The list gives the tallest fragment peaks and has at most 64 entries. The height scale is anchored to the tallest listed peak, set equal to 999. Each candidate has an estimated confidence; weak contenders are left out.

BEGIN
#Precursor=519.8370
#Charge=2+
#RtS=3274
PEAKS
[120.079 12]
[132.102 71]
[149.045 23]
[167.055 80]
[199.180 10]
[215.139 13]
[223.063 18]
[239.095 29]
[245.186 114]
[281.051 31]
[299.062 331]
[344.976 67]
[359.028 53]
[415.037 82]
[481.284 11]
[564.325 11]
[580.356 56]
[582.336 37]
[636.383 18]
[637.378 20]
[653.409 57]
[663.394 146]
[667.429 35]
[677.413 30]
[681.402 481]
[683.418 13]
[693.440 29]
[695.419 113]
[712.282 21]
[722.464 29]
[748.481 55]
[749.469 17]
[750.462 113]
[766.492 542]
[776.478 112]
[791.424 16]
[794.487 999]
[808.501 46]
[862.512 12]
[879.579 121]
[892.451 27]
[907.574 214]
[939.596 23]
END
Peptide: VPRINTLIL [secure, 99%]
Modifications: none
Formula: C48H87N13O12
Theoretical neutral mass: 1037.6597 Da
Error: -0.3 ppm
Matched intensity: 72%
Organism: Homo sapiens
Order taken from the database: P2-N5
Ion assignments: y_1 at 132.102, y_2 at 245.186, y_8 at 939.596, b_5 at 580.356, b_6 at 681.402, b_7 at 794.487, b_8 at 907.574, b_6-18 at 663.394, b_7-18 at 776.478, a_6 at 653.409, a_7 at 766.492, a_8 at 879.579, internal TL at 215.139, internal PRIN at 481.284, internal PRINT at 582.336, internal PRINTL at 695.419

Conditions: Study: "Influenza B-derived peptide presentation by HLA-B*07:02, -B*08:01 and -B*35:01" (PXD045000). Taxonomy: Homo sapiens. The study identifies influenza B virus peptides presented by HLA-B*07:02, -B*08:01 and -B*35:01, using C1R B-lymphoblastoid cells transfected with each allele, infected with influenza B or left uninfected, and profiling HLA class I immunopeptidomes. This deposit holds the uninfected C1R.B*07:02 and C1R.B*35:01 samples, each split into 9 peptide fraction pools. Sample details: strain: C1R.B*07:02; material: B-lymphoblastoid cells; genotype: transfected with HLA-B*07:02; treatment: uninfected; extract: HLA class I peptides immunopurified with W6/32 antibody; fraction: pool 8. Prep note: protease digestion skipped. Instrument = Q Exactive.